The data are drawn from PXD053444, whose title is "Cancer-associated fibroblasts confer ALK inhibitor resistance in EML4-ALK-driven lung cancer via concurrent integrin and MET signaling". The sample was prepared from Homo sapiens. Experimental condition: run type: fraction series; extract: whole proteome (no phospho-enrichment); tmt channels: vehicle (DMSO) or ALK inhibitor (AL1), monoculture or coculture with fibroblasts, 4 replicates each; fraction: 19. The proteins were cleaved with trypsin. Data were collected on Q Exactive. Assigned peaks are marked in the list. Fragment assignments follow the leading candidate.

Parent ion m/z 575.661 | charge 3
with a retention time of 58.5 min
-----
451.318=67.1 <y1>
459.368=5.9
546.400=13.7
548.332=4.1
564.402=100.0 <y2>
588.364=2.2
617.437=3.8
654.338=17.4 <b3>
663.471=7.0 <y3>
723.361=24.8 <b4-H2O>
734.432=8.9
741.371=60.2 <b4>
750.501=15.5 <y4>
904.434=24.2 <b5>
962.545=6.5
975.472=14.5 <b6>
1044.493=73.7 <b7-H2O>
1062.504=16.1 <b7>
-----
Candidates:
1) (+304.21)-FSDSYASVIK(+304.21) (99%)
Chemical formula: C67[13C]14H127N13[15N]4O23
Explained intensity: 90%
Bonds covered: 7 of 9
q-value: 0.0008
Residues the ladder does not order: F1-D3